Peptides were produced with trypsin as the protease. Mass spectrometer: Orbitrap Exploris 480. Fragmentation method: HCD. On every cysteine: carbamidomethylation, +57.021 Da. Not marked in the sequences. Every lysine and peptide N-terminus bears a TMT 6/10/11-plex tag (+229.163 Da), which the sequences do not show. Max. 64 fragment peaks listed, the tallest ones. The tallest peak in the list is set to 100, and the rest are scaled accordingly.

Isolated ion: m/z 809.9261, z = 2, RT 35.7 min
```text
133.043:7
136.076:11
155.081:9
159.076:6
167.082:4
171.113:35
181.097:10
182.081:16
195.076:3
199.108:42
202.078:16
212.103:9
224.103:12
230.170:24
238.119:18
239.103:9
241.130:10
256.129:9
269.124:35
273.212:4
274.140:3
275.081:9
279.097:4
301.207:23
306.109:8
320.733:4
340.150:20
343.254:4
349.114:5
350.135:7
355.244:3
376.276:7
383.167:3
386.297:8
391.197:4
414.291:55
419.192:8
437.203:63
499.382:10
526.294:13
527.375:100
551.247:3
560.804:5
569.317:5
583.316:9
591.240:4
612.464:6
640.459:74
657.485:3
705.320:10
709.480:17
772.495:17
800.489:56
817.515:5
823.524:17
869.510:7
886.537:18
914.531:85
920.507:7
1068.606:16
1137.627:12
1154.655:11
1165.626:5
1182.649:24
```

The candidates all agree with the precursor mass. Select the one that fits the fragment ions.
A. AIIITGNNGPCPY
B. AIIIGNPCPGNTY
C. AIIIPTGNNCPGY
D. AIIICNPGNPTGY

Option: D; peptide: AIIICNPGNPTGY. Matched ions (b and y): 5 for A, 7 for B, 6 for C and 14 for D.

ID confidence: secure
Peak identities: imm C(cam) at 133.043, imm Y at 136.076, internal-PG at 155.081, internal-TG at 159.076, internal-PT-CO at 171.113, internal-PT-H2O at 181.097, y1 at 182.081, internal-PT at 199.108, internal-NP at 212.103, whole tag at 230.170, internal-PTG-H2O at 238.119, y2 at 239.103, internal-PTG at 256.129, internal-NPG at 269.124, a1 at 273.212, internal-CN at 275.081, b1 at 301.207, y3 at 340.150, internal-NPGN at 383.167, a2 at 386.297, b2 at 414.291, y4-H2O at 419.192, y4 at 437.203, a3 at 499.382, b3 at 527.375, y5 at 551.247, y6-NH3 at 591.240, a4 at 612.464, b4 at 640.459, y7 at 705.320, a5 at 772.495, b5 at 800.489, a6 at 886.537, b6 at 914.531, b8 at 1068.606, a9 at 1154.655, b9-NH3 at 1165.626, b9 at 1182.649